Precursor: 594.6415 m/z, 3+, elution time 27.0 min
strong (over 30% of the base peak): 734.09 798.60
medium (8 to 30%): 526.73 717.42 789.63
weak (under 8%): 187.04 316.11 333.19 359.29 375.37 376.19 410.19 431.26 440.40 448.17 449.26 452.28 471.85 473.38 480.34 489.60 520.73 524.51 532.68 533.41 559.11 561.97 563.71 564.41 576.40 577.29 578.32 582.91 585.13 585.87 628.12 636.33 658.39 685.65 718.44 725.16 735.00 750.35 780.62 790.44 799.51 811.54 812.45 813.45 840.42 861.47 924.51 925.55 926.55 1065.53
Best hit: SVEPDKPSPQPMGTAIK
Match probability: 99%
Elemental formula: C77H128N20O26S; Theoretical neutral mass: 1780.9029 Da; Intensity explained: 71%; Cleavages seen: 5 of 16; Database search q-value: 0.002; Measured neutral mass: 1780.903 Da
Annotation:
- b2+, 187.04
- b3+, 316.11
- y7++, 359.29
- y9++, 471.85
- y15-H2O+++, 526.73
- b10++, 533.41
- y11++, 563.71
- y7+, 717.42
- y7+ isotope, 718.44
- y14++, 734.09
- y15-H2O++, 789.63
- y15++, 798.60
- b8+, 840.42
- y9-NH3+, 925.55

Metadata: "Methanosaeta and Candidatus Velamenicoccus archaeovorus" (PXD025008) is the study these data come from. Recorded for this sample: run type: fraction series; organism: Methanosaeta and Candidatus Velamenicoccus archaeovorus (enrichment culture); material: cells; medium: methanogenic medium with limonene as carbon source; fraction: gel slice 02. Enzyme used for proteolysis: trypsin. Spectra were acquired by CID fragmentation; the instrument was LTQ Orbitrap Velos. The fragment scans are low resolution (about ±0.5 m/z).